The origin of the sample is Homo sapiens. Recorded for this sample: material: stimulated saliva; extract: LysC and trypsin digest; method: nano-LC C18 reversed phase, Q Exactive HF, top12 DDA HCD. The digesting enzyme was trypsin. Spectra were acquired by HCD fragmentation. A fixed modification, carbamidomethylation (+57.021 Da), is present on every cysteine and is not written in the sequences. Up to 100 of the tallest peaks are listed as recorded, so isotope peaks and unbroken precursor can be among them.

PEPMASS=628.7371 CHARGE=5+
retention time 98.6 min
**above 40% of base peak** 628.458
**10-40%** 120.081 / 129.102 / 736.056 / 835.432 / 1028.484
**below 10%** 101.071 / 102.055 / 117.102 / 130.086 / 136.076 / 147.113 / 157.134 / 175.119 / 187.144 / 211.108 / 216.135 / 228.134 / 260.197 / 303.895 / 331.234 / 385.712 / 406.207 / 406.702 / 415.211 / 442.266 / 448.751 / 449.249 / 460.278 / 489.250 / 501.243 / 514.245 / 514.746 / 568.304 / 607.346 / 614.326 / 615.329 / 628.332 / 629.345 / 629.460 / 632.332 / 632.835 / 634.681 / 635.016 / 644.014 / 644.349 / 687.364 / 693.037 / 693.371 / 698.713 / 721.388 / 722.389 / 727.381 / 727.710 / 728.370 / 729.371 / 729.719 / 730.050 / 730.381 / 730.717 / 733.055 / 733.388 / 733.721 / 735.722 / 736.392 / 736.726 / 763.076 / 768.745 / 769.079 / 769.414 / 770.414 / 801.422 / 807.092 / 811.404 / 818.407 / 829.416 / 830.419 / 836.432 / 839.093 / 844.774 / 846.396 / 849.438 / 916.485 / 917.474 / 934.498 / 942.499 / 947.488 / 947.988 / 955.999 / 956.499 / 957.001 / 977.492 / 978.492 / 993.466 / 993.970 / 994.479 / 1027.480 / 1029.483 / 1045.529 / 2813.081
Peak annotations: 147.11 -> y1 +K | 260.20 -> y2 +L | 331.23 -> y3 +A | 460.28 -> y4 +E | 607.35 -> y5 +F | 721.39 -> y6 +N | 835.43 -> y7 +N | 934.50 -> y8 +V | 956.00 -> y16++ | 733.06 -> y19+++ +ASK | 501.24 -> b4 | 614.33 -> b5 +L | 728.37 -> b6 +N | 829.42 -> b7 +T | 415.21 -> b7++ | 942.50 -> b8 +I | 644.01 -> b17+++ | 693.04 -> b18+++ +F | 735.72 -> b19+++ +Q | 768.75 -> b20+++ +V | 844.77 -> b22+++ +NN | 129.10 -> y1-H2O | 130.09 -> y1-NH3 | 442.27 -> y4-H2O | 818.41 -> y7-NH3 | 916.49 -> y8-H2O | 917.47 -> y8-NH3 | 1045.53 -> y9-NH3 | 947.49 -> y16-NH3++ | 811.40 -> b7-H2O | 406.21 -> b7-H2O++ | 406.70 -> b7-NH3++ | 801.42 -> a7 | 216.14 -> internal SK | 228.13 -> internal LN | 101.07 -> Imm-Q | 102.06 -> Imm-E | 120.08 -> Imm-F | 615.33 -> b5 iso1 | 644.35 -> b17+++ iso1 | 693.37 -> b18+++ iso1 | 722.39 -> y6 iso1 | 729.37 -> b6 iso1 | 733.39 -> y19+++ iso1 | 733.72 -> y19+++ iso2 | 736.06 -> b19+++ iso1 | 736.39 -> b19+++ iso2 | 736.73 -> b19+++ iso3 | 769.08 -> b20+++ iso1 | 769.41 -> b20+++ iso2 | 830.42 -> b7 iso1 | 836.43 -> y7 iso1 | 947.99 -> y16-NH3++ iso1 | 956.50 -> y16++ iso1 | 957.00 -> y16++ iso2
ID: SRQELNTIASKPPRDHVFQVNNFEALK picked at isotope +1, 0.90
Intensity explained: 51% | Cleavages seen: 16 of 26